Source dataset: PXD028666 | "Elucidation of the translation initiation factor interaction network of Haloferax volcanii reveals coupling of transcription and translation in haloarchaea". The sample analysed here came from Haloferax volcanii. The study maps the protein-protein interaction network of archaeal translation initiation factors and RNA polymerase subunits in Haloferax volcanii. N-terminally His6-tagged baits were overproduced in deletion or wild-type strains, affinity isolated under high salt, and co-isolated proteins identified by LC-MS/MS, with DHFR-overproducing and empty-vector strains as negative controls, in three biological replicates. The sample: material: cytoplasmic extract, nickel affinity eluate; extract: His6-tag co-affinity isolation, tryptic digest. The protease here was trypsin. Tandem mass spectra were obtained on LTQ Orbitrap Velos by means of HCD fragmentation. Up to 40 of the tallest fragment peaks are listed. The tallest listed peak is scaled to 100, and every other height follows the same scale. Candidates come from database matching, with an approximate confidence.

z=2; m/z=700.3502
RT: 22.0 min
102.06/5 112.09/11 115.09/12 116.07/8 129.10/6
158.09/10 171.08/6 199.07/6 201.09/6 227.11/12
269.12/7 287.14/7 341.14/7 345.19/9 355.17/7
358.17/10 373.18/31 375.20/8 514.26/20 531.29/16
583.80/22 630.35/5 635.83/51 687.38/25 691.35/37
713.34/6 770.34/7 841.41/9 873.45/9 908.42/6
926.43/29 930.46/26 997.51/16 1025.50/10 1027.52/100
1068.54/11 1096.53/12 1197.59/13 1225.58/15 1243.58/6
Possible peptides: {"ESRPGGEGVGVAER": "99%"}
Calculated monoisotopic mass: 1398.6852 Da | Error: +0.5 ppm | Residues the ladder does not order: S2-R3, G6-E7
Ions assigned:
102.06/5[a(1)] 112.09/11[immonium R-NH3] 115.09/12[none] 116.07/8[none] 129.10/6[none]
158.09/10[y(1)-NH3] 171.08/6[none] 199.07/6[b(2)-H2O] 201.09/6[int(AE)] 227.11/12[none]
269.12/7[none] 287.14/7[y(2)-NH3] 341.14/7[int(PGGE)] 345.19/9[a(3)] 355.17/7[b(3)-H2O]
358.17/10[y(3)-NH3] 373.18/31[b(3)] 375.20/8[y(3)] 514.26/20[y(11)^2+] 531.29/16[y(5)]
583.80/22[y(12)-NH3^2+] 630.35/5[y(6)] 635.83/51[y(13)^2+] 687.38/25[y(7)] 691.35/37[precursor-H2O^2+]
713.34/6[none] 770.34/7[b(8)] 841.41/9[none] 873.45/9[y(9)] 908.42/6[b(10)-H2O]
926.43/29[b(10)] 930.46/26[y(10)] 997.51/16[a(11)] 1025.50/10[b(11)] 1027.52/100[y(11)]
1068.54/11[a(12)] 1096.53/12[b(12)] 1197.59/13[a(13)] 1225.58/15[b(13)] 1243.58/6[none]